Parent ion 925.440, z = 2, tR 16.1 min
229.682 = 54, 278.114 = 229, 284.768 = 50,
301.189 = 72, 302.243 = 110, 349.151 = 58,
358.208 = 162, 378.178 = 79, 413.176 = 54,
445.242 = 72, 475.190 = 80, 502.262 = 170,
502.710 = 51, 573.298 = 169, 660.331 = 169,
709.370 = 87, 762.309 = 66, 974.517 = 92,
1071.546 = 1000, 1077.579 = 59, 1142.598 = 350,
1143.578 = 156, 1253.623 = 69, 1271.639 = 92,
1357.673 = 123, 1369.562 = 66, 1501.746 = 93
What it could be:
- GGYAGSSQAPNK(+72.02)SAGSGPGK | high, 90%
Mods: lactylation on K12
Theoretical neutral mass: 1848.8602 Da
Matched intensity: 75%
Source protein: Ubiquitin-associated protein 2 (UBAP2, Q5T6F2)
Protein's organism: Homo sapiens
Peak annotations: 278.11 [b3+], 301.19 [y3+], 349.15 [b4+], 358.21 [y4+], 445.24 [y5+], 475.19 [b6-H2O+], 502.26 [y6+], 573.30 [y7+], 660.33 [y8+], 762.31 [b9-NH3+], 1071.55 [y11+], 1142.60 [y12+], 1253.62 [y13-NH3+], 1357.67 [y14+], 1501.75 [y16+]

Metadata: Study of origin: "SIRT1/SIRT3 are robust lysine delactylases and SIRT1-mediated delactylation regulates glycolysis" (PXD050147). This one is from Homo sapiens. Recorded for this sample: strain: HepG2; material: cells; health: hepatoblastoma; genotype: SIRT1 knockout; extract: lysine lactylation peptide enrichment (pan anti-Kla). Proteins were cut into peptides with trypsin. Setup: Q Exactive HF, HCD.